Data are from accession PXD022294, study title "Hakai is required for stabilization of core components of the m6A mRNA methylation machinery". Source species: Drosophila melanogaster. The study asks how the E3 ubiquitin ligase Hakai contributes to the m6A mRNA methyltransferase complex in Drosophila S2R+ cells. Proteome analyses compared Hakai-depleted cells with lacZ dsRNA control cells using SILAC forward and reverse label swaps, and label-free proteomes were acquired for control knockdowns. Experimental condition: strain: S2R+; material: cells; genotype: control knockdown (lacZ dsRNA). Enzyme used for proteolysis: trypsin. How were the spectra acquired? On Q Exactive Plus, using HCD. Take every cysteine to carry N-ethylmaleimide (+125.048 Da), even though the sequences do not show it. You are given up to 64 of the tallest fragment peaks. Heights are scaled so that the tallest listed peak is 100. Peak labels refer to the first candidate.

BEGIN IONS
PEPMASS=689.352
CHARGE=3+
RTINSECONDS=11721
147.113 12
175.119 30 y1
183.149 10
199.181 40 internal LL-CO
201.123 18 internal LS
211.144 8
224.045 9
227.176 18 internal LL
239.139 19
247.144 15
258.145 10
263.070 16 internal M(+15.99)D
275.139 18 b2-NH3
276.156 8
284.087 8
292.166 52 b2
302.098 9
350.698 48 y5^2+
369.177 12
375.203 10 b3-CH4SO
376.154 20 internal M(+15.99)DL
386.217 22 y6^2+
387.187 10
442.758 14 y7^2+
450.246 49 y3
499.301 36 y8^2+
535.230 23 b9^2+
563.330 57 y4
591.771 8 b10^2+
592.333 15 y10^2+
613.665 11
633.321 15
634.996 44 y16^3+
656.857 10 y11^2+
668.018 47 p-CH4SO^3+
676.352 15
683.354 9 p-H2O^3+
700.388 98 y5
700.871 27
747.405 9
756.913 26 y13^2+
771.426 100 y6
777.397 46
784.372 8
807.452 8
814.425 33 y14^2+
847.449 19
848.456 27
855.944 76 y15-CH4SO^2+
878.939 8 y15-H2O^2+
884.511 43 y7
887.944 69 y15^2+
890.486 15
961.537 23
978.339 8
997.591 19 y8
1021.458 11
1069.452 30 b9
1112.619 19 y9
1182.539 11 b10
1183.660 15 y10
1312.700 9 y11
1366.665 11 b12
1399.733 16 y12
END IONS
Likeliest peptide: YKM(+15.99)DLSEADLLAHLFQR, probability 99%
Modified residues: oxidation on M3
Molecular formula: C92H144N24O28S
Bond coverage: 15 of 16
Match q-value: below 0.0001
Order taken from the database: F15-Q16